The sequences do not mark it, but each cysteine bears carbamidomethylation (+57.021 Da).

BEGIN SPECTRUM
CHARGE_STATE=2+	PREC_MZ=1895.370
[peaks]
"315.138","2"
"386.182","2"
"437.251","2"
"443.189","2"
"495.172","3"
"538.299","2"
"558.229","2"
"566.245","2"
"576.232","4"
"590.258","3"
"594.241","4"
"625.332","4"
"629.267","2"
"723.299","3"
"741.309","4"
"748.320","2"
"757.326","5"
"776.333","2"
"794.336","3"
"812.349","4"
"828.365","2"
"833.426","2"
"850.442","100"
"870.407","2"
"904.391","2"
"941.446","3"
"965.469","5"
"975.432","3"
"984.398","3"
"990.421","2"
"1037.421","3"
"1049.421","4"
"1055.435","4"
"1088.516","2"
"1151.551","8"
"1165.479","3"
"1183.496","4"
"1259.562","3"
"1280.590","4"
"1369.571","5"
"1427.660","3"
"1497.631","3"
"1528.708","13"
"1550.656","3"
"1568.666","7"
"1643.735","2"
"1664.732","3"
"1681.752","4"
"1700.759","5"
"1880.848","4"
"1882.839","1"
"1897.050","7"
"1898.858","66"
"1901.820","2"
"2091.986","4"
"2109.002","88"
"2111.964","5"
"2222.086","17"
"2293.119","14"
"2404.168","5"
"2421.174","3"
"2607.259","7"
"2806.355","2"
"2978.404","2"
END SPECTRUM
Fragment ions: y3 at 437.251; y4 at 538.299; y5 at 625.332; y7 at 850.442; y8 at 965.469; y9 at 1151.551; y10 at 1280.590; y11 at 1427.660; y12 at 1528.708; y13 at 1643.735; y14 at 1700.759; y16 at 1898.858; y18 at 2109.002; y19 at 2222.086; y20 at 2293.119; y21 at 2421.174; y22 at 2607.259; y24 at 2806.355; y26 at 2978.404; b4 at 495.172; b5 at 594.241; b6 at 741.309; b7 at 812.349; b9 at 984.398; b10 at 1055.435; b11 at 1183.496; b12 at 1369.571; b13 at 1497.631; b14 at 1568.666; b15 at 1681.752; y16-H2O at 1880.848; y18-NH3 at 2091.986; y21-NH3 at 2404.168; b5-H2O at 576.232; b6-H2O at 723.299; b7-H2O at 794.336; b10-H2O at 1037.421; b11-H2O at 1165.479; b14-H2O at 1550.656; b15-NH3 at 1664.732; a5 at 566.245; internal AQW at 386.182
Candidate: SYEDVFAGDAQWQALPIPTGDTFEWDPQSTYVR, confident, 99%
Modifications: none
Formula: C173H241N41O56
Theoretical neutral mass: 3788.7271 Da
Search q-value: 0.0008
Protein match: Aconitate hydratase (acnA, A0ABY3YWV9)
Order taken from the database: S1-D4, G8-D9, P16-I17, P18-T19, P27-Q28, Y31-R33

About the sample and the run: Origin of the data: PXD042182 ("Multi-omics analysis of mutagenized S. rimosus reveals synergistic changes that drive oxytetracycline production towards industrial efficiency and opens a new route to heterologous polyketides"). Sample organism: Streptomyces rimosus subsp. rimosus. Recorded for this sample: material: cells. Proteins were digested with trypsin. Source instrument: Q Exactive HF. Fragments with a clear isotope pattern were recalculated as singly charged ions.